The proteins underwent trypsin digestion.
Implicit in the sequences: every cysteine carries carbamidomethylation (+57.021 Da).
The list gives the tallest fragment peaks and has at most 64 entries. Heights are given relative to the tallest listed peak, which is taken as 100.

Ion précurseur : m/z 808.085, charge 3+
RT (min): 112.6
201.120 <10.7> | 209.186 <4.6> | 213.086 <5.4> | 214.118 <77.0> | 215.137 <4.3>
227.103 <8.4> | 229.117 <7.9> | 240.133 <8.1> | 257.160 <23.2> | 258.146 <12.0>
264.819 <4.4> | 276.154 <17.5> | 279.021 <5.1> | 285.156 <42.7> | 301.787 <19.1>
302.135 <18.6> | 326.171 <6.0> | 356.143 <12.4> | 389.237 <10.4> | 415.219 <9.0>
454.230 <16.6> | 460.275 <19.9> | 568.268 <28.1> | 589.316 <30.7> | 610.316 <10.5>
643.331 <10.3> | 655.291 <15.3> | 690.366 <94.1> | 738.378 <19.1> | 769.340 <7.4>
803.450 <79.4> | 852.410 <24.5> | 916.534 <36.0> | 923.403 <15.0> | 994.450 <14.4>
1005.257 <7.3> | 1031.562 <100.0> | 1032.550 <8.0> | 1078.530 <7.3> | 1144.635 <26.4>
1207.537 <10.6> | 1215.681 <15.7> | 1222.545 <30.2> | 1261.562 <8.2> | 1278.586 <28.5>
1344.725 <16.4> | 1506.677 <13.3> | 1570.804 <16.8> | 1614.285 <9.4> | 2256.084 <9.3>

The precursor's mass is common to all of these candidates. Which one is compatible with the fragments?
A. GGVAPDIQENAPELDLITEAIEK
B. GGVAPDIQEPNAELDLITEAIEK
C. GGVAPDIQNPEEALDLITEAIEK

The answer is C.

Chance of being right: 99%
Peaks accounted for: int. PD = 213.086, b3 = 214.118, int. IT = 215.137, int. PE = 227.103, int. DI = 229.117, a4 = 257.160, y2-H2O = 258.146, y2 = 276.154, b4 = 285.156, int. TEA = 302.135, int. PDI = 326.171, int. PEE = 356.143, y3 = 389.237, int. ITEA = 415.219, int. PDIQ = 454.230, y4 = 460.275, int. PDIQN = 568.268, y5 = 589.316, b7 = 610.316, int. PEEALD = 655.291, y6 = 690.366, b8 = 738.378, y7 = 803.450, b9 = 852.410, y8 = 916.534, y9 = 1031.562, b11 = 1078.530, y10 = 1144.635, b12 = 1207.537, y11 = 1215.681, b13-NH3 = 1261.562, b13 = 1278.586, y12 = 1344.725, b15 = 1506.677, y14 = 1570.804